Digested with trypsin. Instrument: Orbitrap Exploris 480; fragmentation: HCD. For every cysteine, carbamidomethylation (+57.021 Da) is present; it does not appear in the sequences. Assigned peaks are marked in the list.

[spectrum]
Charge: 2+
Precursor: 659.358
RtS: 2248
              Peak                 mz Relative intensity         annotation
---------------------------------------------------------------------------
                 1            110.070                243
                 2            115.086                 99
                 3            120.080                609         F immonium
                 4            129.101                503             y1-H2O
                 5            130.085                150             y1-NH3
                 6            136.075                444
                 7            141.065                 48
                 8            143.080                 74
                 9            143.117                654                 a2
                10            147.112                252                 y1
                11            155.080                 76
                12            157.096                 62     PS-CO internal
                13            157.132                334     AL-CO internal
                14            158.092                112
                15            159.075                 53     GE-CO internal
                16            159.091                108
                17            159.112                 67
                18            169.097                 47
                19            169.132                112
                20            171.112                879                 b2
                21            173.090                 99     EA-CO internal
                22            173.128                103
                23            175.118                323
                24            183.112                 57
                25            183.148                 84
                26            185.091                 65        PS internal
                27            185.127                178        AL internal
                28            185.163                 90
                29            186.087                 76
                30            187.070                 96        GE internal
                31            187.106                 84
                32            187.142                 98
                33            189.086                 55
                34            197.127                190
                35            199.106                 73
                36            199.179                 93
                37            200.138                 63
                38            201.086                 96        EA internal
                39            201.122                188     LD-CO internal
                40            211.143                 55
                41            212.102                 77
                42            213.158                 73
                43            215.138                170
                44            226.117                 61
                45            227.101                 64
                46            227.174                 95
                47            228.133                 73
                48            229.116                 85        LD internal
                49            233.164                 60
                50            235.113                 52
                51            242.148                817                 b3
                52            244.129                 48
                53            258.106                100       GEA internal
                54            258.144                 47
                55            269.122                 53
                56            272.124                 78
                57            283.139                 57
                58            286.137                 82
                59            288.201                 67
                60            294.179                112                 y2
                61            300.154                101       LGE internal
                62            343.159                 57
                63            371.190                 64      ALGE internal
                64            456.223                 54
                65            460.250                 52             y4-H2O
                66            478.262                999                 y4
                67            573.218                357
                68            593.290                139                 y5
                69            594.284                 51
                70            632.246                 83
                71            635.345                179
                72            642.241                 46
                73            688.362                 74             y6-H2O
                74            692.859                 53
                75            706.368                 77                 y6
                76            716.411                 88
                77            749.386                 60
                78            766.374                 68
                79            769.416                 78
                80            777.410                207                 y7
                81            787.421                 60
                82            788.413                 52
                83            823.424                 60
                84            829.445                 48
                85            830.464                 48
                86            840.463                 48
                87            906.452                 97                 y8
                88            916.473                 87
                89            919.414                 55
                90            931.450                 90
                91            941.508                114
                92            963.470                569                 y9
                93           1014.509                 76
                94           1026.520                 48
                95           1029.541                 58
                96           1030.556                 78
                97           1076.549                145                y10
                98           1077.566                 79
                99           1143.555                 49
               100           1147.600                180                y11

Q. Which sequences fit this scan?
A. AVALGEALDPSFK (confident)

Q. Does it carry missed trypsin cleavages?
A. No, none.

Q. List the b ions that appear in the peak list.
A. b2 and b3.

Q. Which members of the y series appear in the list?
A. y1, y2, y4, y5, y6, y7, y8, y9, y10 and y11.